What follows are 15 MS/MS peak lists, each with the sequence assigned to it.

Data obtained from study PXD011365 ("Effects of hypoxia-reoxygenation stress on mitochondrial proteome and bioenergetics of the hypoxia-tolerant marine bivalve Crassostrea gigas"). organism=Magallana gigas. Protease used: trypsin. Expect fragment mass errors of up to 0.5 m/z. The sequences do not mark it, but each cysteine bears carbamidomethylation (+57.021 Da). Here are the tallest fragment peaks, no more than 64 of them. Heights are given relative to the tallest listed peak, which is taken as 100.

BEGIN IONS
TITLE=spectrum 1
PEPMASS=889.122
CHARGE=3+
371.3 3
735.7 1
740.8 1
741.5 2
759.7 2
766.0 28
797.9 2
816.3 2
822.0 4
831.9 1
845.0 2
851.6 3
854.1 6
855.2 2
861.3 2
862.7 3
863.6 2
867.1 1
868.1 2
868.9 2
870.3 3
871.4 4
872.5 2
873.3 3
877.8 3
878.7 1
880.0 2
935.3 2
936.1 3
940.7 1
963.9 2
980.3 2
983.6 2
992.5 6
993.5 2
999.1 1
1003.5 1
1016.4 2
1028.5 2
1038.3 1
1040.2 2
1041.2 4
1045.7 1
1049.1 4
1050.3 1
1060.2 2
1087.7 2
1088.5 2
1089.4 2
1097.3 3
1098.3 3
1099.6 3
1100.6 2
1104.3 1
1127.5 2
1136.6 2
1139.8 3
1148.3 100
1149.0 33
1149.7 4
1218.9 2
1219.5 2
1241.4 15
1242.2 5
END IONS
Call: LAGEPTLNYLLGIEEGRLDYICR (prob. 90%)
Chemical formula: C118H189N31O37S | Intensity explained: 52% | Cleavages seen: 6 of 22 | Stretches of unproven order: L1-A2, G3-E4, N8-Y9, L10-R23
Assigned peaks: b_4 at 371.3; y_19+++ at 766.0; y_14++ at 854.1; y_16++ at 992.5; y_17++ at 1049.1; y_18++ at 1099.6; y_19++ at 1148.3; y_21++ at 1241.4

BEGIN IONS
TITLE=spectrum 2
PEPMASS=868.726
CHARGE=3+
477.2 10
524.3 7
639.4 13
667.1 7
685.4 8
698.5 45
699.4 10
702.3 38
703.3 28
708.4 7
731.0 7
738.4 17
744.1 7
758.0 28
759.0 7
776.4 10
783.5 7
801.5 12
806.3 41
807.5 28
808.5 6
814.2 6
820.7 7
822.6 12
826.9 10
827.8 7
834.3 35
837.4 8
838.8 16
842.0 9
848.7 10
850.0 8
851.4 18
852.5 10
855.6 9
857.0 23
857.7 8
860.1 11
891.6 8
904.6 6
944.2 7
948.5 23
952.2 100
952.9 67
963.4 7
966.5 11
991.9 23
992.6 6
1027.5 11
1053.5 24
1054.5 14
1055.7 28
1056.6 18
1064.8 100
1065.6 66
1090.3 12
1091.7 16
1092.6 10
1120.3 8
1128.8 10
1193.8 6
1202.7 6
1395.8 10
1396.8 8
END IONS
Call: GQYQPQPYQTSCISCPANTFTR (prob. 90%)
Chemical formula: C111H166N32O37S2 | Intensity explained: 45% | Cleavages seen: 9 of 21 | Stretches of unproven order: G1-Y3, P5-Q6, P7-Q9, T10-I13, P16-N18, F20-R22
Assigned peaks: b_4 at 477.2; y_4 at 524.3; b_6-NH3 at 685.4; y_12-H2O++ at 698.5; b_6 at 702.3; y_13++ at 758.0; b_13++ at 776.4; y_7 at 806.3; b_16++ or y_8-H2O at 948.5; y_16++ at 952.2; y_8 at 966.5; y_9 at 1053.5; y_9 iso1 at 1054.5; y_18-H2O++ at 1055.7; y_18++ at 1064.8; b_9 at 1090.3; b_19++ at 1091.7; y_19++ at 1128.8

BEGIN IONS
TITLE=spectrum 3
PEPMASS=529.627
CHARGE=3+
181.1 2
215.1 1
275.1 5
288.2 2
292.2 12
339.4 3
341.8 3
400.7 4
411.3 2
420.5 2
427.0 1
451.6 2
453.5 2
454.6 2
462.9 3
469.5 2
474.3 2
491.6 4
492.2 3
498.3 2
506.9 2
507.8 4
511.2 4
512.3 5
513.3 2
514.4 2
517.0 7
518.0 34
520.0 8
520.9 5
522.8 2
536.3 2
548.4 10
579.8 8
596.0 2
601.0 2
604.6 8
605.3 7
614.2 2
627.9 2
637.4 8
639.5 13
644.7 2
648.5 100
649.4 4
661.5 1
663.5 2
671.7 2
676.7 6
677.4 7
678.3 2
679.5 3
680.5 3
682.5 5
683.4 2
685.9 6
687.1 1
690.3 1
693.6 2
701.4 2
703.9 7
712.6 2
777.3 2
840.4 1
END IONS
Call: YQSIIYHPSLLPR (prob. 99%)
Chemical formula: C75H115N19O19 | Intensity explained: 47% | Cleavages seen: 6 of 12 | Stretches of unproven order: Y6-H7, P8-R13
Assigned peaks: b_2-NH3 at 275.1; b_2 at 292.2; y_6++ at 341.8; b_4-H2O at 474.3; b_4 at 492.2; y_9++ at 548.4; y_10++ at 604.6; b_5 at 605.3; y_11-H2O++ at 639.5; y_11++ at 648.5; y_6 at 682.5; y_6 iso1 at 683.4; y_12++ at 712.6

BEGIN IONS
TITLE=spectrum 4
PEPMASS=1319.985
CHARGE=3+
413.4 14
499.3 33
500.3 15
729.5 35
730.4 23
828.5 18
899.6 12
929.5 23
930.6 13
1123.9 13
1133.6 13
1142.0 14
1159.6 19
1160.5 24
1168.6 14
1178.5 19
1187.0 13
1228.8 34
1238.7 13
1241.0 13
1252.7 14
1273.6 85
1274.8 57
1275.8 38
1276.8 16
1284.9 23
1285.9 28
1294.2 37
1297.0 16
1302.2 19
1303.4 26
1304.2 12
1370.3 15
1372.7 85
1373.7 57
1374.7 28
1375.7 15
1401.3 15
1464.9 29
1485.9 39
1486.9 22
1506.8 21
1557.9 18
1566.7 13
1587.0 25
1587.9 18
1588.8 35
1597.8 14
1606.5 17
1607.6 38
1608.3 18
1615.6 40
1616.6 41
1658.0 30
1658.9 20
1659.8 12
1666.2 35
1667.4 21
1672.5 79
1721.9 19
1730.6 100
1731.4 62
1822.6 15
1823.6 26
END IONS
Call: EKPDATPTPSVESVASEASSAASTATLVNETTVTEPSPAK (prob. 90%)
Chemical formula: C166H273N43O68 | Intensity explained: 48% | Cleavages seen: 14 of 39 | Stretches of unproven order: E1-E12, S13-T24, P36-S37, P38-K40
Assigned peaks: y_5 at 499.3; y_7 at 729.5; y_8 at 828.5; y_9 at 929.5; y_9 iso1 at 930.6; y_11 at 1159.6; b_25++ at 1187.0; b_12 at 1252.7; y_12 at 1273.6; y_12 iso1 at 1274.8; b_27-H2O++ at 1284.9; y_13 at 1372.7; y_13 iso1 at 1373.7; b_30++ at 1464.9; y_14 at 1485.9; y_14 iso1 at 1486.9; y_15 at 1587.0; y_15 iso1 at 1587.9; b_33-H2O++ at 1606.5; b_33++ at 1615.6; y_16 at 1658.0; b_34++ at 1666.2; b_35++ at 1730.6; b_37++ at 1822.6

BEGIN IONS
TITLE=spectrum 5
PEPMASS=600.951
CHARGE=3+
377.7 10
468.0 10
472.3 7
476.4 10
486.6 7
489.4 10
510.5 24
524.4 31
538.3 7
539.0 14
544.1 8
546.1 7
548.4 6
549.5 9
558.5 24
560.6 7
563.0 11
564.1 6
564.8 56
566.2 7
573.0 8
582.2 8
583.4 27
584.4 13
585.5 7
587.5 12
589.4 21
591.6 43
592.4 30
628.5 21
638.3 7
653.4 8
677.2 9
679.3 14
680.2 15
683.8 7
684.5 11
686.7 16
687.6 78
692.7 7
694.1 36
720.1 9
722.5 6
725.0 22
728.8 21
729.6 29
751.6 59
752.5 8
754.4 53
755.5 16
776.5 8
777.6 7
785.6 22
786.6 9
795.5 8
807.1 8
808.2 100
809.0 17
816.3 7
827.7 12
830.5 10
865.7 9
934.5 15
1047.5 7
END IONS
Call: ADLDMMKELYDSLEK (prob. 99%)
Chemical formula: C77H125N17O28S2 | Intensity explained: 40% | Cleavages seen: 10 of 14 | Stretches of unproven order: K7-E8, S12-K15
Assigned peaks: y_6++ at 377.7; b_8++ at 468.0; y_4 at 476.4; b_9++ at 524.4; b_5 at 546.1; y_9++ at 563.0; y_5 at 591.6; y_10++ at 628.5; b_6 at 677.2; y_11++ at 694.1; y_12++ at 751.6; y_6 at 754.4; y_6 iso1 at 755.5; y_13++ at 808.2; y_14++ at 865.7; b_8 at 934.5; b_9 at 1047.5

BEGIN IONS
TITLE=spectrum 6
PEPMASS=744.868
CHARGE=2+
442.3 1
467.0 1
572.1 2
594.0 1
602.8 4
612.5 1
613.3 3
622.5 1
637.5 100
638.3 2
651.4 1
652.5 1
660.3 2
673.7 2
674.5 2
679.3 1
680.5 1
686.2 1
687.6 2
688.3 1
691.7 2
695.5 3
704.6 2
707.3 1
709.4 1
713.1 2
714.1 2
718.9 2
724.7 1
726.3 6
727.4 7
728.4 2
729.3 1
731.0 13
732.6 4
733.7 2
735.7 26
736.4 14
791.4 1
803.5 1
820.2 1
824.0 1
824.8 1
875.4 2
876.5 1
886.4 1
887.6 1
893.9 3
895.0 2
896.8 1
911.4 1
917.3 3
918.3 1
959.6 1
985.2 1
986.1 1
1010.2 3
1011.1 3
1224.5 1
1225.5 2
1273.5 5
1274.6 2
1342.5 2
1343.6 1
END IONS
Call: NTPCVNNQLMAVK (prob. 90%)
Chemical formula: C61H105N19O20S2 | Intensity explained: 51% | Cleavages seen: 2 of 12 | Stretches of unproven order: N1-T2, P3-V5, N6-K13
Assigned peaks: y_11++ at 637.5; prec-H2O++ at 735.7; y_8 at 917.3; y_8 iso1 at 918.3; y_11 at 1273.5; y_11 iso1 at 1274.6

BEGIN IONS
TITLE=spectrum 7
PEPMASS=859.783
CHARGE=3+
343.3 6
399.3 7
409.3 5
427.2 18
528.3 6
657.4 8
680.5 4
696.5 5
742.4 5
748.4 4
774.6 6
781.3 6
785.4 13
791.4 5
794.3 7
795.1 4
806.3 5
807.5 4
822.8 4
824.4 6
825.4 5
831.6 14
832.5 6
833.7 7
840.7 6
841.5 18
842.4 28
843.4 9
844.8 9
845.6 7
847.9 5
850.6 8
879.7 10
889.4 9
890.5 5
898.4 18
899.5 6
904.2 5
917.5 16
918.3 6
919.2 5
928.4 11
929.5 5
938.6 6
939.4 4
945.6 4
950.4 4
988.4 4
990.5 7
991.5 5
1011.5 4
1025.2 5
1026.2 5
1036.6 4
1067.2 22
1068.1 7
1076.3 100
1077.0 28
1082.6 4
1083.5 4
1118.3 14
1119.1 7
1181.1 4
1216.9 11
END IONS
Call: AGGAGIPAFFTPTGYGTLIQEGGAPVK (prob. 90%)
Chemical formula: C119H181N29O35 | Intensity explained: 47% | Cleavages seen: 11 of 26 | Stretches of unproven order: A1-I6, P7-F9, P12-T17, P25-K27
Assigned peaks: y_3 at 343.3; b_6-H2O at 409.3; b_6 at 427.2; y_6 at 528.3; y_7 at 657.4; b_9 at 742.4; y_8 at 785.4; b_18-H2O++ at 831.6; y_17++ at 844.8; b_10 at 889.4; b_10 iso1 at 890.5; y_9 at 898.4; y_9 iso1 at 899.5; b_11 at 990.5; b_11 iso1 at 991.5; y_10 at 1011.5; y_21-H2O++ at 1067.2; y_21++ at 1076.3; b_23++ at 1082.6; b_24++ at 1118.3

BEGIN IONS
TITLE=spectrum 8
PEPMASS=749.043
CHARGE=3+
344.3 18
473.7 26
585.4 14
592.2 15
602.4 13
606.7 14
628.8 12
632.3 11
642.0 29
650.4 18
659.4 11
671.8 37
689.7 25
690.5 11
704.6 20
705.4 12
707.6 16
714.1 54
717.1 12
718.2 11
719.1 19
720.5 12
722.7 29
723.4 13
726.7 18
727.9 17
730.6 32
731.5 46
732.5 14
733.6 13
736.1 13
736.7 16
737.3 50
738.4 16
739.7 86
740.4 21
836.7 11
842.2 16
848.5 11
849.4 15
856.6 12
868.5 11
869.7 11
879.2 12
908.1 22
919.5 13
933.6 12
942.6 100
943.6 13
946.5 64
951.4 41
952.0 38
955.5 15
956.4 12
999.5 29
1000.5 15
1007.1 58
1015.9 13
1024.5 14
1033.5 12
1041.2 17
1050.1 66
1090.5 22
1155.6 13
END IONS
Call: TLEPTGDQISIGSPSSSVQDVK (prob. 90%)
Chemical formula: C94H157N25O38 | Intensity explained: 30% | Cleavages seen: 10 of 21 | Stretches of unproven order: T1-E3, P4-Q8, S15-V18, Q19-V21
Assigned peaks: y_12++ at 602.4; b_12++ at 606.7; b_13++ at 650.4; b_8 at 842.2; y_8 at 849.4; b_18++ at 879.2; y_19-H2O++ or b_19++ at 942.6; y_9 at 946.5; y_19++ at 951.4; b_9 at 955.5; b_9 iso1 at 956.4; b_10-H2O at 1024.5; y_10 at 1033.5; b_21++ at 1050.1; y_11 at 1090.5; b_11 at 1155.6

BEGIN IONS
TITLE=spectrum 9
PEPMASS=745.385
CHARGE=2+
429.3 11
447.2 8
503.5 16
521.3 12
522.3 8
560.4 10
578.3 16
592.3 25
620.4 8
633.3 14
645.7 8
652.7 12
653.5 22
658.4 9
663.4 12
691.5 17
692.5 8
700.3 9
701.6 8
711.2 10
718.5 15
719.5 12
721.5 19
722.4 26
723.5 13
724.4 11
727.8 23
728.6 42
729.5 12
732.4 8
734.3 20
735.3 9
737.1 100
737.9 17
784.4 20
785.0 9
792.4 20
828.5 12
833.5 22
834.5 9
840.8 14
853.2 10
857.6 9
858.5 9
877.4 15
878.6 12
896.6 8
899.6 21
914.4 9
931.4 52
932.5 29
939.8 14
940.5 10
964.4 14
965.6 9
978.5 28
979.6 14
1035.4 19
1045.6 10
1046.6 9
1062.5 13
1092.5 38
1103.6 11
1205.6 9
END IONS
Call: GQSDGPAGVTVNLFK (prob. 90%)
Chemical formula: C65H104N18O22 | Intensity explained: 6% | Cleavages seen: 5 of 14 | Stretches of unproven order: G1-G5, P6-A7, G8-V9, N12-K15
Assigned peaks: y_4 at 521.3; y_5 at 620.4; y_6 at 721.5; y_8 at 877.4; y_10 at 1045.6

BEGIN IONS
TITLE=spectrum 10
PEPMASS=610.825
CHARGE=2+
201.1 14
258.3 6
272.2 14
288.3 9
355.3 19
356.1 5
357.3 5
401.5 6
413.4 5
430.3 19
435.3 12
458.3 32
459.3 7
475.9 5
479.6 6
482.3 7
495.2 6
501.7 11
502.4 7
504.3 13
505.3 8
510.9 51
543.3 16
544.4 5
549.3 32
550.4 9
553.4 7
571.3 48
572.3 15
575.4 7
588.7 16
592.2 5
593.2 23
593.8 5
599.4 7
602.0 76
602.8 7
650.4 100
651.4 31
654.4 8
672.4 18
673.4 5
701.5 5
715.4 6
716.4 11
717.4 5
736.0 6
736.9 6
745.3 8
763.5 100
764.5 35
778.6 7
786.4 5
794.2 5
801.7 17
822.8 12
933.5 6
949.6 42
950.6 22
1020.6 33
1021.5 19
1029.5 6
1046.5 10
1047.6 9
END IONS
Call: AEAWLTNFLR (prob. 99%)
Chemical formula: C57H85N15O15 | Intensity explained: 76% | Cleavages seen: 9 of 9 | Stretches of unproven order: none
Assigned peaks: b_2 at 201.1; b_3 at 272.2; y_2 at 288.3; a_4 at 430.3; y_3 at 435.3; b_4 at 458.3; b_4 iso1 at 459.3; y_8++ at 510.9; a_5 at 543.3; y_4 at 549.3; y_4 iso1 at 550.4; b_5-H2O at 553.4; b_5 at 571.3; b_5 iso1 at 572.3; y_9++ at 575.4; prec-H2O++ at 602.0; y_5 at 650.4; y_5 iso1 at 651.4; b_6-H2O at 654.4; b_6 at 672.4; b_6 iso1 at 673.4; y_6 at 763.5; y_6 iso1 at 764.5; b_7 at 786.4; b_8 at 933.5; y_7 at 949.6; y_7 iso1 at 950.6; y_8 at 1020.6; y_8 iso1 at 1021.5; b_9-NH3 at 1029.5; b_9 at 1046.5; b_9 iso1 at 1047.6

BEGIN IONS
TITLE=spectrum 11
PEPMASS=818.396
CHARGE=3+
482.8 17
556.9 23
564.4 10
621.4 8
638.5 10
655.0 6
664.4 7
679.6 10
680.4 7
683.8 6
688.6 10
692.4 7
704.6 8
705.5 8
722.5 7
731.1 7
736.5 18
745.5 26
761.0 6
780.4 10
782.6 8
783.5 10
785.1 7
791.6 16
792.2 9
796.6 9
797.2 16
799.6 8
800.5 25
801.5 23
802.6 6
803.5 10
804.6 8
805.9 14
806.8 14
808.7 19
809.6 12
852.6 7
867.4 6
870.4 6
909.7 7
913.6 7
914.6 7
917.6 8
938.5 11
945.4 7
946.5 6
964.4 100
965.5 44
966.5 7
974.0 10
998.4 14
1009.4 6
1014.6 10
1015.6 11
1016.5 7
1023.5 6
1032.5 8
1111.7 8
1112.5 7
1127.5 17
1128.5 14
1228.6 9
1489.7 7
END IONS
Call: YKDTLACLM(ox)ITYPSTNGVFDK (prob. 99%)
Chemical formula: C109H169N25O35S2 | Intensity explained: 33% | Cleavages seen: 9 of 20 | Stretches of unproven order: Y1-L5, L8-M9, T15-K21
Assigned peaks: y_9++ at 482.8; b_9++ at 556.9; y_10++ at 564.4; b_5 at 621.4; b_6 at 692.4; b_12++ at 745.5; y_7 at 780.4; b_7 at 852.6; y_8 at 867.4; y_9 at 964.4; y_10 at 1127.5; y_10 iso1 at 1128.5; y_11 at 1228.6; b_12 at 1489.7

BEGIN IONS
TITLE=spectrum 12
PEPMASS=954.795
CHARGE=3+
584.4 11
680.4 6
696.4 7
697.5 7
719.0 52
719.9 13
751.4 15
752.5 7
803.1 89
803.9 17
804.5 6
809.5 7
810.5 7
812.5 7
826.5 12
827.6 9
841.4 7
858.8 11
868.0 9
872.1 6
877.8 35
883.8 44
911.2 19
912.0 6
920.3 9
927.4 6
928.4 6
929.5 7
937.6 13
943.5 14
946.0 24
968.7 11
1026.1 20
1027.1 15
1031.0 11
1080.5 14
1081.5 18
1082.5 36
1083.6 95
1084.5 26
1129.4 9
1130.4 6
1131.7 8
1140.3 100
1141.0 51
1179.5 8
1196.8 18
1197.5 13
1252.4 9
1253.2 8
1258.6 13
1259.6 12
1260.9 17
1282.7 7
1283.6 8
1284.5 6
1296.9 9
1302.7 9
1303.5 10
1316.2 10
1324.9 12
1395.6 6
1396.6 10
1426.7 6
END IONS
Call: TIQQILDDDSEPAPGEEHLAALTAGDR (prob. 99%)
Chemical formula: C120H192N34O47 | Intensity explained: 53% | Cleavages seen: 13 of 26 | Stretches of unproven order: T1-I2, D9-S10, P12-A13, P14-G15, H18-A20, A21-R27
Assigned peaks: b_5 at 584.4; b_6-NH3 at 680.4; b_6 at 697.5; y_14++ at 719.0; y_16++ at 803.1; b_7 at 812.5; y_25+++ at 883.8; y_18++ or b_17-H2O++ at 911.2; b_17++ at 920.3; b_8 at 927.4; y_19++ at 968.7; y_20++ at 1026.1; b_20++ at 1080.5; y_21++ at 1083.6; b_10 at 1129.4; b_10 iso1 at 1130.4; y_22++ at 1140.3; y_23++ at 1196.8; b_11 or b_24++ at 1258.6; y_24++ at 1260.9; y_12 at 1282.7; y_25++ at 1324.9; b_13 at 1426.7

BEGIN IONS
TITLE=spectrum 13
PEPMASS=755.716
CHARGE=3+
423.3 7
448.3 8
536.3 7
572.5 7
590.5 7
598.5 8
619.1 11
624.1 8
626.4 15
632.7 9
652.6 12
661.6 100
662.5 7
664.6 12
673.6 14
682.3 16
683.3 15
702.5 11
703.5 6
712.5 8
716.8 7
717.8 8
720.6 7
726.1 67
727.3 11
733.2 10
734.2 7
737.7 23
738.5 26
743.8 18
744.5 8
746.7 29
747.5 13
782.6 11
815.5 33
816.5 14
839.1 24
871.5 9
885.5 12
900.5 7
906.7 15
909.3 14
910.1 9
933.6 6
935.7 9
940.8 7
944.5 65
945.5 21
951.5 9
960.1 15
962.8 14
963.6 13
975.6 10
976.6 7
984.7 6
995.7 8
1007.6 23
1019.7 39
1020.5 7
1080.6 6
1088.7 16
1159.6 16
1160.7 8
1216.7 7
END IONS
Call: MSQLELLEPGSFEENLTISK (prob. 90%)
Chemical formula: C99H161N23O35S | Intensity explained: 43% | Cleavages seen: 6 of 19 | Stretches of unproven order: M1-E5, P9-F12, E13-L16, T17-K20
Assigned peaks: y_4 at 448.3; y_12++ at 661.6; b_6 at 702.5; b_6 iso1 at 703.5; y_13++ at 726.1; y_14++ at 782.6; b_7 at 815.5; b_7 iso1 at 816.5; y_15++ at 839.1; b_16-H2O++ at 900.5; b_16++ at 909.3; y_8 at 933.6; b_8 at 944.5; b_8 iso1 at 945.5; y_17++ or b_17++ at 960.1; b_18-H2O++ at 1007.6

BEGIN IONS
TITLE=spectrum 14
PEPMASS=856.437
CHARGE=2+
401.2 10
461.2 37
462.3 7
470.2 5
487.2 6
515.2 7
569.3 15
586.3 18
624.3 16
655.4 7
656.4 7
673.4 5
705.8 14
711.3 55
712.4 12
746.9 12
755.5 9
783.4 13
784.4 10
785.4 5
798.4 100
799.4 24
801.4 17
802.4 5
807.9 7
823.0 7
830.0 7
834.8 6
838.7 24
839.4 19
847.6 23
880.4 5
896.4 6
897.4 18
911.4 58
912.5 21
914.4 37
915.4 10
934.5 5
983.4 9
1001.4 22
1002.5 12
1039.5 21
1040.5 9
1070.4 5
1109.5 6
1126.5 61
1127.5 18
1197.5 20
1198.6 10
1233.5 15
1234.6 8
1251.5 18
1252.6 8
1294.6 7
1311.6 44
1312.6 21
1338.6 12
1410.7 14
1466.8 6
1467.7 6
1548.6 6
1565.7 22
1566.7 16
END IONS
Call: AMVVNASQLSSYSQVK (prob. 99%)
Chemical formula: C73H122N20O25S | Intensity explained: 88% | Cleavages seen: 14 of 15 | Stretches of unproven order: A1-M2
Assigned peaks: b_4 at 401.2; y_4 at 461.2; y_4 iso1 at 462.3; a_5 at 487.2; b_5 at 515.2; b_6-NH3 at 569.3; b_6 at 586.3; y_5 at 624.3; b_7-H2O at 655.4; b_7 at 673.4; y_13++ at 705.8; y_6 at 711.3; y_6 iso1 at 712.4; y_14++ at 755.5; b_8-H2O at 783.4; y_7 at 798.4; y_7 iso1 at 799.4; b_8 at 801.4; b_8 iso1 at 802.4; prec-H2O++ at 847.6; b_9-H2O at 896.4; b_9-NH3 at 897.4; y_8 at 911.4; y_8 iso1 at 912.5; b_9 at 914.4; b_9 iso1 at 915.4; b_10-H2O at 983.4; b_10 at 1001.4; b_10 iso1 at 1002.5; y_9 at 1039.5; y_9 iso1 at 1040.5; b_11-H2O at 1070.4; y_10-NH3 at 1109.5; y_10 at 1126.5; y_10 iso1 at 1127.5; y_11 at 1197.5; y_11 iso1 at 1198.6; b_12-H2O at 1233.5; b_12 at 1251.5; b_12 iso1 at 1252.6; y_12-NH3 at 1294.6; y_12 at 1311.6; y_12 iso1 at 1312.6; b_13 at 1338.6; y_13 at 1410.7; b_14 at 1466.8; b_14 iso1 at 1467.7; b_15-NH3 at 1548.6; b_15 at 1565.7; b_15 iso1 at 1566.7

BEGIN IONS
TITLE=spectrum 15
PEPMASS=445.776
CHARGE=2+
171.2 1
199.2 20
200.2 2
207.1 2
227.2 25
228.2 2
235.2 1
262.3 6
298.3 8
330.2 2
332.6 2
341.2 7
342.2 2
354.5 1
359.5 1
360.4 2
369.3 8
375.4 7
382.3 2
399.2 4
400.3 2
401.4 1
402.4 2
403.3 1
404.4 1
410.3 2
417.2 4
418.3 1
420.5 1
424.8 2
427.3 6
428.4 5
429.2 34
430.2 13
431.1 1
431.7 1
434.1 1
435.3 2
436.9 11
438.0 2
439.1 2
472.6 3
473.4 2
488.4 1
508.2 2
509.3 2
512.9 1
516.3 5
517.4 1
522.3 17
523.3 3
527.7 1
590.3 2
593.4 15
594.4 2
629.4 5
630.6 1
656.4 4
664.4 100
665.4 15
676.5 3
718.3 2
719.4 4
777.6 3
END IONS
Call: LLAAFLSR (prob. 99%)
Chemical formula: C42H71N11O10 | Intensity explained: 64% | Cleavages seen: 6 of 7 | Stretches of unproven order: S7-R8
Assigned peaks: a_2 at 199.2; b_2 at 227.2; y_2 at 262.3; b_3 at 298.3; b_4 at 369.3; y_3 at 375.4; prec-H2O++ at 436.9; b_5 at 516.3; b_5 iso1 at 517.4; y_4 at 522.3; y_4 iso1 at 523.3; y_5 at 593.4; y_5 iso1 at 594.4; b_6 at 629.4; b_6 iso1 at 630.6; y_6 at 664.4; y_6 iso1 at 665.4; y_7 at 777.6